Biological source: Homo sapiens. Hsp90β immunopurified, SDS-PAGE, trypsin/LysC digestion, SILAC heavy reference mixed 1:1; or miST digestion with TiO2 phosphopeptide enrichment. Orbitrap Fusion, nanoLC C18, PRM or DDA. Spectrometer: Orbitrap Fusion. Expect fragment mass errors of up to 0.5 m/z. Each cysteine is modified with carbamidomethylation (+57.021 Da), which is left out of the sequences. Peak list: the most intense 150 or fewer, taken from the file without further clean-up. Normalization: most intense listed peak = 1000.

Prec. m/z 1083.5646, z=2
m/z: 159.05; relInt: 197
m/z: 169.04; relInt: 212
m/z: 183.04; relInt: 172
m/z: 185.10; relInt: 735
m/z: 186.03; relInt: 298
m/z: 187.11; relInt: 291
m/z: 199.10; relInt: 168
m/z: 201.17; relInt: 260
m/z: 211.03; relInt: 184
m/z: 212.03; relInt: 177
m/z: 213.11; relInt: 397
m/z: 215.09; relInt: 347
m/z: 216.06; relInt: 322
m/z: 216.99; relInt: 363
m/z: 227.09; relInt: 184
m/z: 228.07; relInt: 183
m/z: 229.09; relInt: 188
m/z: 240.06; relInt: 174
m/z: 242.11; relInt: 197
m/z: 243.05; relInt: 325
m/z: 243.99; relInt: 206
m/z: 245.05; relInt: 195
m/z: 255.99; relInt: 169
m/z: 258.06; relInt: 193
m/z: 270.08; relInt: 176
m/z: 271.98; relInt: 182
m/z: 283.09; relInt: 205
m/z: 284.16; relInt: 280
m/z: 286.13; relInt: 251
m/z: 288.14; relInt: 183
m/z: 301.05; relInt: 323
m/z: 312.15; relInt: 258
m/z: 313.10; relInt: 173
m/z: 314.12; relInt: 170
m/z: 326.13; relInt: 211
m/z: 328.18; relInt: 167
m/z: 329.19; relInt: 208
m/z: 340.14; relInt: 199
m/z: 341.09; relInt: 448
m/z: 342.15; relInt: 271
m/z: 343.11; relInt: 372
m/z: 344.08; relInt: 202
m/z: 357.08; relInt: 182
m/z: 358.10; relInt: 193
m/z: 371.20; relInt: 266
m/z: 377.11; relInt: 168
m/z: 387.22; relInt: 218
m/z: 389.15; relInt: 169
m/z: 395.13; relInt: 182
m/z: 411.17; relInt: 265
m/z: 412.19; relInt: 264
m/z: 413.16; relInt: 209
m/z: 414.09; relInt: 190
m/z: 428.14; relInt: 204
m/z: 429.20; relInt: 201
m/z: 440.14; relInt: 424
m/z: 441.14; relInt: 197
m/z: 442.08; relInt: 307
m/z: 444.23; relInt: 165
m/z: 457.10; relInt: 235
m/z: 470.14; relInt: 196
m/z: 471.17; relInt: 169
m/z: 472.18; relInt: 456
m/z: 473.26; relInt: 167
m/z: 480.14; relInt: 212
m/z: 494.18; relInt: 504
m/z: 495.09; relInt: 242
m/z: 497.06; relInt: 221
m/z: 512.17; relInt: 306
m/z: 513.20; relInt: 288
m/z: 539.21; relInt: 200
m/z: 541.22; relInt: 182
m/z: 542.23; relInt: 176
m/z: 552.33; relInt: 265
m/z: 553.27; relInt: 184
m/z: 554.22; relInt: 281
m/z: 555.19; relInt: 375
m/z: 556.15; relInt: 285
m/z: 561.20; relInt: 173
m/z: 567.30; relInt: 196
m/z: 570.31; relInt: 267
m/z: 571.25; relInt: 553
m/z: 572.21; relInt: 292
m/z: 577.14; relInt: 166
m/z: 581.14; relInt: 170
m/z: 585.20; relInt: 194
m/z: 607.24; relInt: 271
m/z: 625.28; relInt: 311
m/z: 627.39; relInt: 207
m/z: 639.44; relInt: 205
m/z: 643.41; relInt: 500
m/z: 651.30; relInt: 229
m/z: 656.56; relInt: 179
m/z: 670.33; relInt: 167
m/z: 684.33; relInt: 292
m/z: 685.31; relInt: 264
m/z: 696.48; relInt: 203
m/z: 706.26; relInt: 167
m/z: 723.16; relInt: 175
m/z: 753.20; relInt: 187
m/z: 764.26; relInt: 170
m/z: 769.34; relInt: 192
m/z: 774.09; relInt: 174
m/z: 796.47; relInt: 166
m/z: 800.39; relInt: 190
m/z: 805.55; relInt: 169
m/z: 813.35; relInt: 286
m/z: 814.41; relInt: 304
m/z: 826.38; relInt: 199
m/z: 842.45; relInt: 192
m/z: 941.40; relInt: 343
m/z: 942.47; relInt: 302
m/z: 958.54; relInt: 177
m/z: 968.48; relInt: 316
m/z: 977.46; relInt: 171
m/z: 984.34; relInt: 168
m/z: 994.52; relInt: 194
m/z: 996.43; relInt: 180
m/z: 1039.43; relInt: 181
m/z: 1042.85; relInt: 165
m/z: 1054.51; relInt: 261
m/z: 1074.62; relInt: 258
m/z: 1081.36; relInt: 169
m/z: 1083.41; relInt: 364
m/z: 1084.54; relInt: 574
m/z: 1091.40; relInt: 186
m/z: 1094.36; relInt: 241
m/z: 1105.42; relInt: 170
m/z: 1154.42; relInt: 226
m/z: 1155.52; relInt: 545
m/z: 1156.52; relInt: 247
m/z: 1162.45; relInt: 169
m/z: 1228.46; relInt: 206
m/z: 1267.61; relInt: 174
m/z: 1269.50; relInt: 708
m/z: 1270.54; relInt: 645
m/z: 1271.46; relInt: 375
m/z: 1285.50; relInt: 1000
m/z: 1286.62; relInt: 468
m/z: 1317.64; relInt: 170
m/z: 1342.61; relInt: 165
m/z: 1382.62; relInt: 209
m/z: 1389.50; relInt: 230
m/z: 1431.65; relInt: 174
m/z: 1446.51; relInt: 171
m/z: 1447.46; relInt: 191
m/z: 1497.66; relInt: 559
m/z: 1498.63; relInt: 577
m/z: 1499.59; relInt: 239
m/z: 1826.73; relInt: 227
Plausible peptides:
* VIQGDGVDINTLQEIVEGMK[Label:13C(6)15N(2)]: 0.99
Modified residues: a heavy SILAC label on K20
Elemental formula: C86[13C]6H156N22[15N]2O33S
Theoretical neutral mass: 2165.1129 Da
Precursor mass error: +0.8 ppm
Intensity explained: 25%
Neutral mass: 2165.115 Da
Residues the ladder does not order: V1-I2, G4-D5, M19-K20
Fragment annotation:
185.10  a2
213.11  b2
286.13  y2
326.13  y3-NH3
341.09  b3
343.11  y3
472.18  y4
473.26  y4+i
513.20  b5
554.22  y5-NH3
570.31  b6
571.25  y5
651.30  b7-H2O
684.33  y6
813.35  y7
941.40  y8
977.46  y18^2
1054.51  y9
1074.62  precursor-H2O^2
1155.52  y10
1156.52  y10+i
1269.50  y11
1270.54  y11+i
1382.62  y12
1497.66  y13
1498.63  y13+i